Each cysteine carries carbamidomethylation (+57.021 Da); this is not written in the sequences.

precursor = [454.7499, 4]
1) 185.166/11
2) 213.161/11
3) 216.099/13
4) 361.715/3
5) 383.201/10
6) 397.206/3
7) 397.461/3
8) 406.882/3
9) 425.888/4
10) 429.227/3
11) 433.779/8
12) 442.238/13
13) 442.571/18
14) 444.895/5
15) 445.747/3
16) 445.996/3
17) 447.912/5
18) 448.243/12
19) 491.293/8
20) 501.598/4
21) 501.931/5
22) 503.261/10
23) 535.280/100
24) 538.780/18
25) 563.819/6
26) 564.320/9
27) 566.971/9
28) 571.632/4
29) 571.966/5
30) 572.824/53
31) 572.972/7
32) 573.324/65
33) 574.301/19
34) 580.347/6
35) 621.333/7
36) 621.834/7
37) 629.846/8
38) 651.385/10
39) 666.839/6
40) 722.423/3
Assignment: VLTGLGGAAASSHRDIYK
Estimated confidence: 99%
PTMs: none | Formula: C79H130N24O25 | Monoisotopic mass: 1814.9639 Da | Precursor mass error: +3.6 ppm | Intensity explained: 46% | Source protein: HEAT repeat-containing protein 5B (Heatr5b, Q8C547) | Position in protein: 163-180 | Measured neutral mass: 1814.970 Da | Order not shown by the fragments: G4-L5, S11-K18
Peaks accounted for:
ion	m/z
a2	185.166
b2	213.161
y10+++	383.201
y11+++	406.882
y12+++	425.888
y13+++	444.895
y15+++	501.598
y15+++ iso1	501.931
y8++	503.261
y16+++	535.280
y9++	538.780
y17+++	572.972
y10++	574.301
b7-H2O	580.347
b8-H2O	651.385
y13++	666.839
b9-H2O	722.423

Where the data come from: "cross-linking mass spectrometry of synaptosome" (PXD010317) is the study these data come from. Species of origin: Mus musculus. Recorded for this sample: run type: fraction series; strain: C57BL/6; material: cerebellum; extract: synaptosome fraction; treatment: DSSO cross-linking; fraction: SCX fraction 19. The digesting enzyme was trypsin. Spectra were recorded on LTQ Orbitrap Elite using CID fragmentation.